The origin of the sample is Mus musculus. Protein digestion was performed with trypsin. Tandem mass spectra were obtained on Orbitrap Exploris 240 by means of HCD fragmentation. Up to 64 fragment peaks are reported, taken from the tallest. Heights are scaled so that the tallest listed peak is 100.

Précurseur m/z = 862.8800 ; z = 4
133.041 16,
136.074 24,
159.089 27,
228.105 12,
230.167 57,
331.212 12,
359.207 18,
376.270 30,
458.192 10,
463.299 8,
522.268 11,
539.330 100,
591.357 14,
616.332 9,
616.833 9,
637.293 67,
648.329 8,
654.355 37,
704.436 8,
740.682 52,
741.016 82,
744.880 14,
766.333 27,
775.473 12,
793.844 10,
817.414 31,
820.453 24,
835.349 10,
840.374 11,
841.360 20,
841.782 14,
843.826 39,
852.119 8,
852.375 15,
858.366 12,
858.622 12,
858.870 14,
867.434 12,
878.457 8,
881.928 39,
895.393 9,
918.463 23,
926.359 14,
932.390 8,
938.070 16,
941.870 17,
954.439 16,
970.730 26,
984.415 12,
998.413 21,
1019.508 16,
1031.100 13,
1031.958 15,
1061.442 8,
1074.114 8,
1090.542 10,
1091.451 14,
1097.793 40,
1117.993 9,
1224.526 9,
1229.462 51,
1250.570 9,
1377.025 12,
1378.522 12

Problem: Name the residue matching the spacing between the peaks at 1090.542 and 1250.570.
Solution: Between the peaks lies a gap of 160.028, matching cysteine (C) with carbamidomethylation, for which the residue mass is 160.031.

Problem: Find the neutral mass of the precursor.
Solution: Mass (neutral) 3447.491 Da, computed as (m/z − 1.00728) × 4.

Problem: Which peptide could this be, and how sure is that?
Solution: (+229.16)-EYDEC(+57.02)TSDGREDGRLWC(+57.02)ATTYDYK(+229.16) (99%)

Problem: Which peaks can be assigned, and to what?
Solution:
- 133.041: immonium C(cam)
- 136.074: immonium Y
- 159.089: immonium W
- 230.167: cleaved tag
- 331.212: a1
- 359.207: b1
- 376.270: y1
- 458.192: int DGRE
- 522.268: b2
- 539.330: y2
- 637.293: b3
- 654.355: y3
- 740.682: y16+++
- 741.016: y16+++ iso1
- 766.333: b4
- 817.414: y4
- 843.826: b12++
- 858.622: prec-NH3++++
- 858.870: prec-NH3++++ iso1
- 881.928: y12++
- 918.463: y5
- 926.359: b5
- 932.390: b21+++
- 938.070: y21+++
- 941.870: b14-NH3++
- 970.730: b22+++
- 998.413: b15-NH3++
- 1019.508: y6
- 1090.542: y7
- 1091.451: b16-NH3++
- 1229.462: b8
- 1250.570: y8